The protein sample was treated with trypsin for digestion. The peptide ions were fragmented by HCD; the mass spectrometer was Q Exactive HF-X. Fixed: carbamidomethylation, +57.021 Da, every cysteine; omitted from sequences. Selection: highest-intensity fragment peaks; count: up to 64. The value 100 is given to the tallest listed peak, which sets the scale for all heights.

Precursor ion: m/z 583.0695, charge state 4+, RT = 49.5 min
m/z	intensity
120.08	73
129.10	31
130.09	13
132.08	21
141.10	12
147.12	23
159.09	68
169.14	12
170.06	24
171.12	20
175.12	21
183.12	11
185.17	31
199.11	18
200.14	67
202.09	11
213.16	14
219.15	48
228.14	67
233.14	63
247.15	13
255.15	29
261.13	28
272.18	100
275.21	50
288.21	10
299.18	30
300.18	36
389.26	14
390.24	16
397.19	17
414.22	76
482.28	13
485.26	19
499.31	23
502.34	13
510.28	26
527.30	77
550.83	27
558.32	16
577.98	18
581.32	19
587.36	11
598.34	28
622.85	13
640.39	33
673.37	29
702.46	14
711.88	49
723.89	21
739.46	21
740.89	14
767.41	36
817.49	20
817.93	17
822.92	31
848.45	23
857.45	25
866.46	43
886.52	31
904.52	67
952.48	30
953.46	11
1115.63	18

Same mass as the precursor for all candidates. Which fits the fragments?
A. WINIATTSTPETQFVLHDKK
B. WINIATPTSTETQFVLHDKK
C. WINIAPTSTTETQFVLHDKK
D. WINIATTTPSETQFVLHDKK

WINIAPTSTTETQFVLHDKK, candidate C.

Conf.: 99%
Peak labels:
ion	m/z
a2	272.18
b4	527.30
b3	414.22
immonium F	120.08
immonium W	159.09
internal-IN	228.14
internal-IN-CO	200.14
y2	275.21
internal-FV-CO	219.15
y15++	866.46
y13++	767.41
b2	300.18
y5	640.39
y7	886.52
internal-VL-CO	185.17
y1-H2O	129.10
internal-NIA	299.18
y11++	673.37
b5	598.34
b4-NH3	510.28
y15-H2O++	857.45
y1	147.12
a4	499.31
y12++	723.89
y6	739.46
internal-PT-CO	171.12
b5-NH3	581.32
y15+++	577.98
internal-PT	199.11
y9	1115.63
y14++	817.93
b3-NH3	397.19
y3	390.24
y9++	558.32
internal-VL	213.16
y10++	622.85
internal-FV	247.15
y1-NH3	130.09